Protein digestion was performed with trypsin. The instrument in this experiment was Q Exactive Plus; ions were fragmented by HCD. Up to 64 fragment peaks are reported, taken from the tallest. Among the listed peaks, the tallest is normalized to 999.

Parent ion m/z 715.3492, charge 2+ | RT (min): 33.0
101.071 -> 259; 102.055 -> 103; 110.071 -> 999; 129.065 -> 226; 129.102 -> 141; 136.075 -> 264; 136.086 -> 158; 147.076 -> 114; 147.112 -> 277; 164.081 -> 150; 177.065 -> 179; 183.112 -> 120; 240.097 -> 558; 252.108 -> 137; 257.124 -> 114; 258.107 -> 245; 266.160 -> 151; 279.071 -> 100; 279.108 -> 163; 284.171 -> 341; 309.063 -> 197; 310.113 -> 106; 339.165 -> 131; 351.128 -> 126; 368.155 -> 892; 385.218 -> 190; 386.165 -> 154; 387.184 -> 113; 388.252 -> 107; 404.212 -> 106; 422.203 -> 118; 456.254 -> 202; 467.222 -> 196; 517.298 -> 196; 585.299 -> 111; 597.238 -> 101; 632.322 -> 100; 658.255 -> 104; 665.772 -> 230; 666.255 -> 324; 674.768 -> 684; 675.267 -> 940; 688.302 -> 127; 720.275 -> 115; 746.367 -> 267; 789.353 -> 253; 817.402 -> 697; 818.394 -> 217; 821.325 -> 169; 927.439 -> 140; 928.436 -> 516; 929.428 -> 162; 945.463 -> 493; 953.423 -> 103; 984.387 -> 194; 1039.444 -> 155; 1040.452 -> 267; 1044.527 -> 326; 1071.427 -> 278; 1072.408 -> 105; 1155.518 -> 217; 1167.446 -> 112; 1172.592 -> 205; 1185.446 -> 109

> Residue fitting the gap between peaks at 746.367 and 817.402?
The separation is 71.035, consistent with alanine (A) at residue mass 71.037.

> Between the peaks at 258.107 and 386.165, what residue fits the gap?
The peaks are 128.058 apart, matching glutamine (Q) with residue mass 128.059.

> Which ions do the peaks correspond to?
Imm-Q 101.07; a(1) 102.06; y(1)-H2O 129.10; y(1) 147.11; b(2)-H2O 240.10; b(2) 258.11; b(3)-H2O 368.16; b(3) 386.17; y(3)-NH3 387.18; y(3) 404.21; b(4)-H2O 467.22; y(4) 517.30; y(5) 632.32; y(6) 746.37; y(7) 817.40; y(8)-H2O 927.44; y(8)-NH3 928.44; y(8) 945.46; y(9) 1044.53; y(10) 1172.59

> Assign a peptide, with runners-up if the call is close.
EQQVQANDLQEK, 99%